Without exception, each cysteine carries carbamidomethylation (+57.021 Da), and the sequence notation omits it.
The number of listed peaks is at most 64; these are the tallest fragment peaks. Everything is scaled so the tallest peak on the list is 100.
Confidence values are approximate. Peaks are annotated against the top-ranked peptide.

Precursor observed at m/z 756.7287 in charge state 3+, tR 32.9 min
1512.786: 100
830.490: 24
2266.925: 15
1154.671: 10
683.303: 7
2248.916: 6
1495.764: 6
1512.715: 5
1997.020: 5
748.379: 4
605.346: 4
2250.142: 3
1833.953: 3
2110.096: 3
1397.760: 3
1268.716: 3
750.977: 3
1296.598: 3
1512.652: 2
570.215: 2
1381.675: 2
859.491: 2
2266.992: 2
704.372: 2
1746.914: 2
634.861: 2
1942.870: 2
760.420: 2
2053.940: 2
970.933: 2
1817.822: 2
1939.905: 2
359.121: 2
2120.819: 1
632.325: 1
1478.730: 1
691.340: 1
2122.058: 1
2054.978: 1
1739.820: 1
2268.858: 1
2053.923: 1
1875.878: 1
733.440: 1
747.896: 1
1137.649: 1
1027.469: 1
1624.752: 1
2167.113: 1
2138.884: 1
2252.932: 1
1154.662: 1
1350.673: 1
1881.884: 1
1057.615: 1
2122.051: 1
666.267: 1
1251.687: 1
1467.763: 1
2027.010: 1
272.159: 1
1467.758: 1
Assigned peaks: 632.33: y5 | 760.42: y6 | 859.49: y7 | 1746.91: y15 | 1833.95: y16 | 1997.02: y17 | 2110.10: y18 | 2167.11: y19 | 272.16: b3 | 1296.60: b12 | 2122.06: b19
Sequences that fit:
  TGIYSTDKETEAIVKEEVQK: high
PTMs: none; Chemical formula: C98H162N24O37; Monoisotopic mass: 2267.1533 Da; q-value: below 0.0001; Species: Chryseobacterium nematophagum; Observed mass: 2267.164 Da

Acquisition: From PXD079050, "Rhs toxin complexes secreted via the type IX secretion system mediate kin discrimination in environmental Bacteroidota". The sample comes from Chryseobacterium nematophagum. The enzyme used for digestion was trypsin. Data were collected on timsTOF HT.